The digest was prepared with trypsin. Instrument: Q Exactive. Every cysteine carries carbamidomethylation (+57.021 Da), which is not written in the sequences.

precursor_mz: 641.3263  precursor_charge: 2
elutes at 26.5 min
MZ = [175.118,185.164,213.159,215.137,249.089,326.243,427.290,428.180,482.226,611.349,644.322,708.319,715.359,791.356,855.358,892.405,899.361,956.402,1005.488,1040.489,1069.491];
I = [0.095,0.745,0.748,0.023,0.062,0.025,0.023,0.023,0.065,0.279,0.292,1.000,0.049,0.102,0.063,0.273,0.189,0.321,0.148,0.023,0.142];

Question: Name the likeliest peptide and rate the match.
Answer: VIITM(ox)PETM(ox)SK
Assignment confidence: secure

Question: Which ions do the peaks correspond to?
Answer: {"y6": 708.319, "b2": 213.159, "a2": 185.164, "y8": 956.402, "y6-64": 644.322, "y8-64": 892.405, "y9-64": 1005.488, "y9": 1069.491, "y7-64": 791.356, "y4": 482.226, "y7": 855.358, "int(TM(ox))": 249.089, "b3": 326.243, "int(IT)": 215.137, "y7(2+)": 428.180, "b4": 427.290}

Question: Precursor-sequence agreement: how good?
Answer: The deviation from the calculated m/z of 641.3251 is +1.9 ppm.

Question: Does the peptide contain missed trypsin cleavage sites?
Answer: Missed sites: 0.